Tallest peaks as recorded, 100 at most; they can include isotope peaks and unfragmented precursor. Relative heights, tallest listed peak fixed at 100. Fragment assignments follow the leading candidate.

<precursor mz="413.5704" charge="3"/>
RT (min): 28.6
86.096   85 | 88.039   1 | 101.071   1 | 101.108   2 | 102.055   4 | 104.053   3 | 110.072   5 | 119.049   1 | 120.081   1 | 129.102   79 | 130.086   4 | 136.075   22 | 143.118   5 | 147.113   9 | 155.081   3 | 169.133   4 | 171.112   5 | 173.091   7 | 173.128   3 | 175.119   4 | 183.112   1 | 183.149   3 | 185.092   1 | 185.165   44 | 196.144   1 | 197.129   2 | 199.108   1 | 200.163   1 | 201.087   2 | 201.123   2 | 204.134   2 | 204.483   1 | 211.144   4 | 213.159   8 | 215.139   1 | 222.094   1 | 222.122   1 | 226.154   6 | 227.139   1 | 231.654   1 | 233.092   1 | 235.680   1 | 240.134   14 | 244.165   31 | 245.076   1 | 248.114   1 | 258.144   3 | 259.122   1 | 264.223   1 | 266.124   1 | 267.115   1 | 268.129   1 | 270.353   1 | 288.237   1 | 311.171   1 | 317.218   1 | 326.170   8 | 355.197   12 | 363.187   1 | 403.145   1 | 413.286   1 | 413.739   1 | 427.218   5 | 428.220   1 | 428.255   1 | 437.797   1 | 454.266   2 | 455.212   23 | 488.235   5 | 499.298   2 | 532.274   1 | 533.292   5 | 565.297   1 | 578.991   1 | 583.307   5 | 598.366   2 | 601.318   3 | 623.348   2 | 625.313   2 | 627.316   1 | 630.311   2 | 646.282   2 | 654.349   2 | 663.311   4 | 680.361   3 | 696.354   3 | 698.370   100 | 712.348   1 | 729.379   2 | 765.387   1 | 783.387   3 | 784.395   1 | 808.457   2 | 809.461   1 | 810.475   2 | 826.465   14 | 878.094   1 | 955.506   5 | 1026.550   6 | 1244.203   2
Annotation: 86.096 is Imm-L/I, 88.039 is Imm-D, 101.108 is Imm-K, 102.055 is Imm-E, 129.102 is y_1-H2O, 130.086 is y_1-NH3, 143.118 is internal VA-CO, 147.113 is y_1, 171.112 is internal VA, 173.091 is internal AE-CO, 183.149 is internal PL-CO, 185.165 is a_2, 201.087 is internal AE, 211.144 is internal PL, 213.159 is b_2, 226.154 is y_2-H2O, 227.139 is y_2-NH3, 240.134 is internal EK-H2O, 244.165 is y_2, 245.076 is internal DE, 258.144 is internal EK, 326.170 is internal PLD, 355.197 is y_3-H2O, 454.266 is internal KPLD, 455.212 is internal PLDE, 488.235 is y_4, 583.307 is y_5-H2O, 601.318 is y_5, 680.361 is y_6-H2O, 698.370 is y_6, 808.457 is y_7-H2O, 809.461 is y_7-H2O 13C, 826.465 is y_7, 955.506 is y_8, 1026.550 is y_9
Peptide matches:
  LVAEKPLDEPK (99%)
Modified residues: none
Theoretical neutral mass: 1237.6918 Da
Intensity explained: 80%
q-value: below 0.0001
Neutral mass: 1237.689 Da
Stretches of unproven order: L1-V2, D8-E9

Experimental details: Taxon: Schistosoma mansoni. Conditions of this sample: material: esophageal fragment of adult worm; time: adult, 45 days after mouse infection. The protease here was trypsin. Spectra from Q Exactive HF.